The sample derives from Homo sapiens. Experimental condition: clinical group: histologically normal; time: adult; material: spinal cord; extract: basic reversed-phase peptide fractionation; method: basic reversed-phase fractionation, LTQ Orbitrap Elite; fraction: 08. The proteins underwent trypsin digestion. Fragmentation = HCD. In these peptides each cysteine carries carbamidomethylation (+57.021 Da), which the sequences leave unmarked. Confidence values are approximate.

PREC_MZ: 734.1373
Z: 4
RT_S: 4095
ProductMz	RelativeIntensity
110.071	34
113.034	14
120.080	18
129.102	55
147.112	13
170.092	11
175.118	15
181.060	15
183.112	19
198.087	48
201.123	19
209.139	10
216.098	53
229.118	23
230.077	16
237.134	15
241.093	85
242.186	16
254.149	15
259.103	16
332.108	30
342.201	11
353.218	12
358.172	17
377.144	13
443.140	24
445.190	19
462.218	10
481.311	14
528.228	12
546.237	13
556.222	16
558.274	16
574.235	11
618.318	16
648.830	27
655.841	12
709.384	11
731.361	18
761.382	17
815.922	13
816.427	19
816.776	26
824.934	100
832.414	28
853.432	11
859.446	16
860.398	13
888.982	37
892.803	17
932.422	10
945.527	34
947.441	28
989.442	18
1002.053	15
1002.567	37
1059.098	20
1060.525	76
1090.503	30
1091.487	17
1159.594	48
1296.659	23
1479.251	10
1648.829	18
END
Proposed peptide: [Carbamyl]-SQVETDDLILKPGVVHVIDVDRGEEK (confident)
Calculated monoisotopic mass: 2932.5142 Da; Precursor error: +2.0 ppm; From protein: Aquaporin-4 (AQP4, P55087); Residues whose order the peaks leave open: S1-Q2, E4-I9, P12-V15, V20-D21, G23-E25
Identified fragments: {"110.071": "imm. H", "129.102": "y1-H2O", "147.112": "y1", "201.123": "int(VE-CO)", "209.139": "int(VH-CO)", "229.118": "int(VE)", "237.134": "int(VH)", "241.093": "b2-H2O", "242.186": "int(LK)", "254.149": "int(PGV)", "259.103": "b2", "332.108": "int(TDD)", "342.201": "int(DLI)", "353.218": "int(PGVV)", "358.172": "b3", "445.190": "y4-NH3", "462.218": "y4", "618.318": "y5", "648.830": "y11²⁺", "815.922": "y15-H2O²⁺", "816.427": "y15-H2O²⁺ isotope", "824.934": "y15²⁺", "832.414": "y7", "888.982": "y16²⁺", "945.527": "y17²⁺", "947.441": "y8", "1060.525": "y9", "1159.594": "y10", "1296.659": "y11"}